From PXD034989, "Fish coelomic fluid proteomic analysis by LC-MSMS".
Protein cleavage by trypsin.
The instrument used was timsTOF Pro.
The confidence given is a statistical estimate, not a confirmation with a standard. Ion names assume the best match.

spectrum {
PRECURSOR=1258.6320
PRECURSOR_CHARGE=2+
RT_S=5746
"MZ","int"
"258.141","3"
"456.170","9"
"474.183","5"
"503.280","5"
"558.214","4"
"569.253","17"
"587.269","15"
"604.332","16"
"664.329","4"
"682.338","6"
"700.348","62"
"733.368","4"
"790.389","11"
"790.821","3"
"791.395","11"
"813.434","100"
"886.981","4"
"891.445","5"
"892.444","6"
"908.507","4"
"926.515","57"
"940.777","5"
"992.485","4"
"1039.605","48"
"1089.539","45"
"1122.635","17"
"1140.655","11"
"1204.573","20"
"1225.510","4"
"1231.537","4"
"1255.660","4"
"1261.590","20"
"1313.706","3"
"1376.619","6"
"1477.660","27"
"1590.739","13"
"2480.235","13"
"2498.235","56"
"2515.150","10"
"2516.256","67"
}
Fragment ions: 813.434 (b7); 2516.256 (precursor); 926.515 (b8); 1039.605 (b9); 1477.660 (y12); 1122.635 (b10-18); 587.269 (y5-18); 1590.739 (y13); 1140.655 (b10); 1376.619 (y11); 474.183 (int ESQE); 908.507 (b8-18)
Candidate: LVTREDVILTVDC(cam)LFHESQEL
Certainty: 0.60
Measured neutral mass: 2515.249 Da